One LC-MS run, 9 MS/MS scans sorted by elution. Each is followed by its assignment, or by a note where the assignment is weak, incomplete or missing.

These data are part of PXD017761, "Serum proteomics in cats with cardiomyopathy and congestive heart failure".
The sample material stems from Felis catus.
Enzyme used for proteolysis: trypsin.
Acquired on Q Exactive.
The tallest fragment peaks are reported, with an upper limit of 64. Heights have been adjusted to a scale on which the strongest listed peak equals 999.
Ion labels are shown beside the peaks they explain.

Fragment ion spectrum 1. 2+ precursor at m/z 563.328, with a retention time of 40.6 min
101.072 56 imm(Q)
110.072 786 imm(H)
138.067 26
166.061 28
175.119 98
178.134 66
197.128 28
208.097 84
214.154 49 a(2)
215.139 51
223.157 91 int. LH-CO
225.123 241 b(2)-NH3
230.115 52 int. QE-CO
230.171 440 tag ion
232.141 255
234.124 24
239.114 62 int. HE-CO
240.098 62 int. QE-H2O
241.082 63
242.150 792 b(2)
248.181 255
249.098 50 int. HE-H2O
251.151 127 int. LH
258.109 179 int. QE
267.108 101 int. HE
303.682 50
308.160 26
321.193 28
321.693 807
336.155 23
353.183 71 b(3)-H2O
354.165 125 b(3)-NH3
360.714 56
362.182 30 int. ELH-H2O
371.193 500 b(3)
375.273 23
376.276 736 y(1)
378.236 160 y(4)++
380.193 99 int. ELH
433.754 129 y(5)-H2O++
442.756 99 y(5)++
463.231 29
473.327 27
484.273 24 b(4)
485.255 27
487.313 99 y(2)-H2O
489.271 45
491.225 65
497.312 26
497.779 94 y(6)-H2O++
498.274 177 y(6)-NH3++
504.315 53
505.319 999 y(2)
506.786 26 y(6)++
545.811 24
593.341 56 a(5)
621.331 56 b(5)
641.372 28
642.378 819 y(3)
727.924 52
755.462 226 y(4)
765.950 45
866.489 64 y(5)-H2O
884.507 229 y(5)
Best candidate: LQELHEK(+229.16) (prob. 99%)
Modifications: a TMT 6/10/11-plex tag on K7; Bonds covered: 6 of 6; Protein's organism: Felis catus

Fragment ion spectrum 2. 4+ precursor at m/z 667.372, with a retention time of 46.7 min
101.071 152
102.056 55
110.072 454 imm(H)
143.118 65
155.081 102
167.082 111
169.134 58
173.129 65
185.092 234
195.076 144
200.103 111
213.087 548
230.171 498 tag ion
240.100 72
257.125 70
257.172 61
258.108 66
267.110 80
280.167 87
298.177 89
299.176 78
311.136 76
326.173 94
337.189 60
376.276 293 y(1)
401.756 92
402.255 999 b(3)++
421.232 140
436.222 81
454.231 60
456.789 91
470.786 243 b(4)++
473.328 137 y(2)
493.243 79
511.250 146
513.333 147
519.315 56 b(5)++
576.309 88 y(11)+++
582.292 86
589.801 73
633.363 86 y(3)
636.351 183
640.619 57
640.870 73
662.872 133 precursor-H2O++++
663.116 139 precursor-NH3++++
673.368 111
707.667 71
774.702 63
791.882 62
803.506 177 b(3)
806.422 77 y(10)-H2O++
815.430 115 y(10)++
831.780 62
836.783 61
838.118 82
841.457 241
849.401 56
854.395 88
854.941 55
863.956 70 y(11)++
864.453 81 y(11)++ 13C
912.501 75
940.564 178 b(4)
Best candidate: (+229.16)-K(+229.16)TDHPP(+15.99)GPK(+229.16)PC(+57.02)DC(+57.02)PK(+229.16) (prob. 35%)

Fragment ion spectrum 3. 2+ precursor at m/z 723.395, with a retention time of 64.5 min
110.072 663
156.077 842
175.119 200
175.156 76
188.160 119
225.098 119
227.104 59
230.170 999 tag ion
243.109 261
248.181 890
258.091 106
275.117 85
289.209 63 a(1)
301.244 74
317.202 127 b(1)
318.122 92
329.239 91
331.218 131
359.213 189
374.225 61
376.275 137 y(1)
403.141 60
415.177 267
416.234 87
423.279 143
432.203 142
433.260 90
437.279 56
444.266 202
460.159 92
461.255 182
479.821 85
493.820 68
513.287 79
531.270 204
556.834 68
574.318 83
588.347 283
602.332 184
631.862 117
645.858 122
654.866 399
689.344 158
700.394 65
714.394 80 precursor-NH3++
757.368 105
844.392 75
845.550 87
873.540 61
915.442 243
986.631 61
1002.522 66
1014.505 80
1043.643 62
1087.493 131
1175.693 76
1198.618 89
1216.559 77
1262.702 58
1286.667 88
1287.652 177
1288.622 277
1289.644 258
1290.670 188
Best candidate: (+229.16)-SMSSSGFGVK(+229.16) picked at isotope +1 (prob. 20%) or (+229.16)-SRREGSAGSGPR (prob. 15%)

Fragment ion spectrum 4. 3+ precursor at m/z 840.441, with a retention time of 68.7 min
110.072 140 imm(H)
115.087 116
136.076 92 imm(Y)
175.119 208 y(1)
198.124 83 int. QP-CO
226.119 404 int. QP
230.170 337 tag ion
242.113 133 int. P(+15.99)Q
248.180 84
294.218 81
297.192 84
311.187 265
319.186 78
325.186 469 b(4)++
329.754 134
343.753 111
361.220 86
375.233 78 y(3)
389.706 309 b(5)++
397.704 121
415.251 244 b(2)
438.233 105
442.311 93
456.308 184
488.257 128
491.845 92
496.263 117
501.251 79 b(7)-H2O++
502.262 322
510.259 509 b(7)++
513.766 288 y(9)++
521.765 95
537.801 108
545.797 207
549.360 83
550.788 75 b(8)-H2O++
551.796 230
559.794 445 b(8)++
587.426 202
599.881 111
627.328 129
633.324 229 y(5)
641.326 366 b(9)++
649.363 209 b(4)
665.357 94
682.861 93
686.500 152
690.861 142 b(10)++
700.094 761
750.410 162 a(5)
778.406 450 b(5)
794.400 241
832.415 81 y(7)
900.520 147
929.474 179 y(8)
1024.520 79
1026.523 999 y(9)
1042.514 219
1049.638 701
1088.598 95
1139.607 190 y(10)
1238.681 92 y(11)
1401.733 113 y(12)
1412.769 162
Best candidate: (+229.16)-GQPHEP(+15.99)QVYVLPPAQEELSR (prob. 55%)

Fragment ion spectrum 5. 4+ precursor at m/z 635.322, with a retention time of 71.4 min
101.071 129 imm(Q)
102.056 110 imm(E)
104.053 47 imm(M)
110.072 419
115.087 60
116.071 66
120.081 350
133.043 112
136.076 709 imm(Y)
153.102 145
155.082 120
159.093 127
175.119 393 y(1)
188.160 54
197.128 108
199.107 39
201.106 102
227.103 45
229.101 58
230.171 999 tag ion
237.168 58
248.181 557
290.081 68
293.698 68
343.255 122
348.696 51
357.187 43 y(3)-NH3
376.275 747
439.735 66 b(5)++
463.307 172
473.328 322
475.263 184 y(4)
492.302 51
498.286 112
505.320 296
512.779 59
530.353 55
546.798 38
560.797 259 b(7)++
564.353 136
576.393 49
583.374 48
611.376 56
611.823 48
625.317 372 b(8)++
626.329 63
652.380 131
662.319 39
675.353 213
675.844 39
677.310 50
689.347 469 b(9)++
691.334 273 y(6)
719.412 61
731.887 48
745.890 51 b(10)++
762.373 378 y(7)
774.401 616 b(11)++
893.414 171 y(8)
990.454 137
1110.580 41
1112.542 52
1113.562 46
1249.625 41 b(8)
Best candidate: (+229.16)-AYREELEEQLGPMASETQAR picked at isotope +1 (prob. 99%)
Modifications: a TMT 6/10/11-plex tag on the N-terminus; Bonds covered: 11 of 19; Protein's organism: Felis catus

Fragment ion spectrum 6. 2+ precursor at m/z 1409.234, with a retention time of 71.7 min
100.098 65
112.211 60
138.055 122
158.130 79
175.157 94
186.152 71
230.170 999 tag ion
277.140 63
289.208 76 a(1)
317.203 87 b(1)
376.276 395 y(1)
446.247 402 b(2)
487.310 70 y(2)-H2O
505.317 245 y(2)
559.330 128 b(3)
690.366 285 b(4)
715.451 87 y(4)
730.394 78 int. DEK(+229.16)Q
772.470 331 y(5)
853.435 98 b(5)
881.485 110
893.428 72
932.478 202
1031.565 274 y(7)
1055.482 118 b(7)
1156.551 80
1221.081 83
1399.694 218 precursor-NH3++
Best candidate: (+229.16)-SEIMYSDEK(+229.16)QDVC(+57.02)GPLEK(+229.16) picked at isotope +2 (prob. 95%)
Modifications: a TMT 6/10/11-plex tag on the N-terminus, a TMT 6/10/11-plex tag on K9, carbamidomethylation on C13 and a TMT 6/10/11-plex tag on K18; Bonds covered: 11 of 17

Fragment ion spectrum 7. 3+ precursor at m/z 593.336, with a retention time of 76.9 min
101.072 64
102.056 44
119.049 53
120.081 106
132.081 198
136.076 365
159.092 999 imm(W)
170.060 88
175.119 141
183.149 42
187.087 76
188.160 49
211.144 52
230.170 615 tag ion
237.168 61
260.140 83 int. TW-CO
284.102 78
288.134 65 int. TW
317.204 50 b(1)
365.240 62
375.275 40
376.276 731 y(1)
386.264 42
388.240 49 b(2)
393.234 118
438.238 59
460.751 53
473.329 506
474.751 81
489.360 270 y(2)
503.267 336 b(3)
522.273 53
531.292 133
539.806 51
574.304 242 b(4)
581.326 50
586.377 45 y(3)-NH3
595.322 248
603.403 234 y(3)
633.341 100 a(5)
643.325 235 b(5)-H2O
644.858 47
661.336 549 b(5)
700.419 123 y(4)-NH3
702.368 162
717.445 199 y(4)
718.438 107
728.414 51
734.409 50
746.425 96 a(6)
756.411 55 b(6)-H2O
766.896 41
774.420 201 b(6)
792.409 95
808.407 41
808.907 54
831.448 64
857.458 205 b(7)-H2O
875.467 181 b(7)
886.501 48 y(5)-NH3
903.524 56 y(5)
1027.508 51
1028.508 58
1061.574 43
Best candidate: (+229.16)-SADASLTWNNLK(+229.16) (prob. 75%)

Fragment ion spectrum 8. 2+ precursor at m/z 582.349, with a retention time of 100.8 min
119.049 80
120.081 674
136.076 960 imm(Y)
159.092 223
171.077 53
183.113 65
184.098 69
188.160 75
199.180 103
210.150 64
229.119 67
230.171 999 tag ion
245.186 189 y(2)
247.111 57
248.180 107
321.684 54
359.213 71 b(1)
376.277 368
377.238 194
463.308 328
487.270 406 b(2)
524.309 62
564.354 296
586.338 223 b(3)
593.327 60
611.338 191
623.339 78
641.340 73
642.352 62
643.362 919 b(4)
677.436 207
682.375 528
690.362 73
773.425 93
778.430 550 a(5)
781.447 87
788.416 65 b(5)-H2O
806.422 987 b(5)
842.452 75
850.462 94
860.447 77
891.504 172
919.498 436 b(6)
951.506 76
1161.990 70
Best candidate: (+229.16)-EQVGYLLL (prob. 98%)
Modifications: a TMT 6/10/11-plex tag on the N-terminus; Bonds covered: 6 of 7

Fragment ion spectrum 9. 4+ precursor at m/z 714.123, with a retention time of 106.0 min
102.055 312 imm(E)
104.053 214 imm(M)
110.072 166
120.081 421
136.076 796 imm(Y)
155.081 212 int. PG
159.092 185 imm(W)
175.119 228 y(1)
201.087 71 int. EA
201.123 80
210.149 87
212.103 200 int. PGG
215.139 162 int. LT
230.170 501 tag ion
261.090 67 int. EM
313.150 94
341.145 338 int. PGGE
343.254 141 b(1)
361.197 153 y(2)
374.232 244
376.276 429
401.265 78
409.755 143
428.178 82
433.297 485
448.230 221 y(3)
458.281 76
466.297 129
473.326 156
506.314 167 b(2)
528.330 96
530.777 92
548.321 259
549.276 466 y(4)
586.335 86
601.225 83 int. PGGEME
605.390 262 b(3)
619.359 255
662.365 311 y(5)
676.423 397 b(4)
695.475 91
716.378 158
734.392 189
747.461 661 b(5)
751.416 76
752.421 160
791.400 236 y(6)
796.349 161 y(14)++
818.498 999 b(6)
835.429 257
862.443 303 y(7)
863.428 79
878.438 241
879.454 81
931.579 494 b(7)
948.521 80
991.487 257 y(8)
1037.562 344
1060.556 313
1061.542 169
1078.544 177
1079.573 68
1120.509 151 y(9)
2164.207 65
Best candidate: (+229.16)-LYVAAAIIESPGGEMEEAELTSWR picked at isotope +2 (prob. 90%)
Modifications: a TMT 6/10/11-plex tag on the N-terminus; Bonds covered: 17 of 23; Protein's organism: Felis catus